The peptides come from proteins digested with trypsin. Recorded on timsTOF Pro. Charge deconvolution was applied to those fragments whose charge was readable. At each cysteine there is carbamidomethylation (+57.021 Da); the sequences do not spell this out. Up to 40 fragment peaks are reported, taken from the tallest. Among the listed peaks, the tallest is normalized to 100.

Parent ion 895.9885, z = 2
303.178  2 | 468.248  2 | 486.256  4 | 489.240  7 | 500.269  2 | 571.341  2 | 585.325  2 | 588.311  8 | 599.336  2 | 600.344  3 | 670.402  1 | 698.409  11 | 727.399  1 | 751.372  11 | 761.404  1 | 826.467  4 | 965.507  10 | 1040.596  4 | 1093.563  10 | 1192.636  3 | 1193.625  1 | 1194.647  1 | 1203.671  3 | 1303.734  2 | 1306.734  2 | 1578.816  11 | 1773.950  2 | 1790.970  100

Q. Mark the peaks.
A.
303.18	y3
489.24	y5
588.31	y6
751.37	y7
965.51	y8
1093.56	y9
1192.64	y10
761.40	y13(2+)
1578.82	y14
486.26	b5
599.34	b6
698.41	b7
826.47	b8
1040.60	b9
1203.67	b10
468.25	b5-H2O
1790.97	precursor

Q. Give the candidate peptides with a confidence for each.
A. VIGSELVQK(+86.04)YVGEGAR
Probability: 90%